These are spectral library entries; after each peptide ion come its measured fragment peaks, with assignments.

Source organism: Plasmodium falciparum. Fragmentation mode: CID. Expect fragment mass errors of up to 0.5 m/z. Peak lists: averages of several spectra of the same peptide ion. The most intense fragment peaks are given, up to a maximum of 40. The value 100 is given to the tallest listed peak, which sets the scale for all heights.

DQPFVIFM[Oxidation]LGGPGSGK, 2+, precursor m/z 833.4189
427.25(11) <y5-H2O>
502.28(100) <y6>
560.40(13)
588.33(8)
700.35(44) <b6>
815.64(79)
817.10(16)
1079.53(88) <y11>
1080.64(32) <y11 isotope>
1107.53(42) <b9>
1108.53(23) <b9 isotope>
1146.50(9) <b10-H2O>
1164.51(83) <b10>
1165.54(32) <b10 isotope>
1166.59(13)
1178.55(22) <y12>
1179.63(15) <y12 isotope>
1221.58(41) <b11>
1223.50(9)
1375.56(28) <b13>
1376.58(25) <b13 isotope>
1422.63(28) <y14>
1423.74(16) <y14 isotope>
1462.56(16) <b14>
ID confidence: 99%

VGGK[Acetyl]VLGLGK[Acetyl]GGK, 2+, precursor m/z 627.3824
204.09(6) <y2>
284.95(9)
384.27(27) <b4>
426.19(6)
431.38(11) <y4>
438.43(15)
455.31(6) <a5>
460.53(6)
470.46(7)
483.33(26) <b5>
488.35(41) <y5>
489.49(9) <y5 isotope>
521.09(10) <y10 2+>
533.82(7)
540.12(14)
549.21(7)
551.41(16)
565.39(16)
566.58(7)
568.45(17) <a6>
569.77(10)
583.42(6) <y6-H2O>
609.23(15)
618.39(26) <p-H2O 2+>
619.28(17)
635.19(6)
653.35(13) <b7>
658.40(100) <y7>
659.43(32) <y7 isotope>
766.48(27) <b8>
771.42(71) <y8>
772.43(21) <y8 isotope>
838.50(12)
870.51(39) <y9>
871.68(17) <y9 isotope>
975.65(17) <b10-H2O>
993.75(10) <b10>
1026.45(8)
1040.36(6)
1041.50(15)
ID confidence: 95%

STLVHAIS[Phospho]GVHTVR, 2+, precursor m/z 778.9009
510.40(13) <y9 2+ or a5>
512.31(38) <y4>
521.45(17)
529.93(100) <y10-H3PO4 2+>
634.37(7)
668.47(48) <y6>
719.67(9)
722.24(20)
730.99(37)
737.52(8) <y7-H3PO4>
791.55(28) <b8-H3PO4>
850.54(40) <y8-H3PO4>
855.37(5)
922.61(20)
948.55(22) <y8>
1019.56(7) <y9>
1020.59(6)
1058.57(60) <y10-H3PO4>
1059.63(15) <y10-H3PO4 isotope>
1182.60(12) <b11>
ID confidence: 98%